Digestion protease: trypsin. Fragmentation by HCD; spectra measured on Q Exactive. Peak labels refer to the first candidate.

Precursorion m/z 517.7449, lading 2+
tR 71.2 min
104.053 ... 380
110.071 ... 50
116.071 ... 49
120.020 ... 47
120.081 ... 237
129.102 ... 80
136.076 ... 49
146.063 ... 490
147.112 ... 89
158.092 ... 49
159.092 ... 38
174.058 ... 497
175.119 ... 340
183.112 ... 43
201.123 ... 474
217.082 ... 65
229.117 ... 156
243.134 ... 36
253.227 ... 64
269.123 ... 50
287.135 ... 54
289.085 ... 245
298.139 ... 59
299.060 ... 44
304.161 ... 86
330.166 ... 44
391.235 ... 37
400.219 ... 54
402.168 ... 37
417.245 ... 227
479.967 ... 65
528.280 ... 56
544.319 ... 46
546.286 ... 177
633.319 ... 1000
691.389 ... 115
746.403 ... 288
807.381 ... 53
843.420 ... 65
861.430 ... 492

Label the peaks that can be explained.
y1 +R = 175.119, y2 +E = 304.161, y3 +L = 417.245, y4 +E = 546.286, y5 +S = 633.319, y6 +L = 746.403, y7 +D = 861.430, b1 +(ac)-M = 174.058, b2 +D = 289.085, b3 +L = 402.168, y1-NH3 = 158.092, y2-NH3 = 287.135, y3-NH3 = 400.219, y4-H2O = 528.280, y7-H2O = 843.420, a1 = 146.063, internal LS-H2O = 183.112, internal LS = 201.123, internal SE = 217.082, internal DL = 229.117, internal EL = 243.134, internal LSE = 330.166, imm. M = 104.053

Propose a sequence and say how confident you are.
(ac)-MDLSELER
ID confidence: almost certain
Also possible: none

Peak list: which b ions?
b1, b2 and b3.

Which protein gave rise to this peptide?
Ribonuclease H2 subunit A (RNASEH2A, O75792), residues 1 to 8.

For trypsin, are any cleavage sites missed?
None present.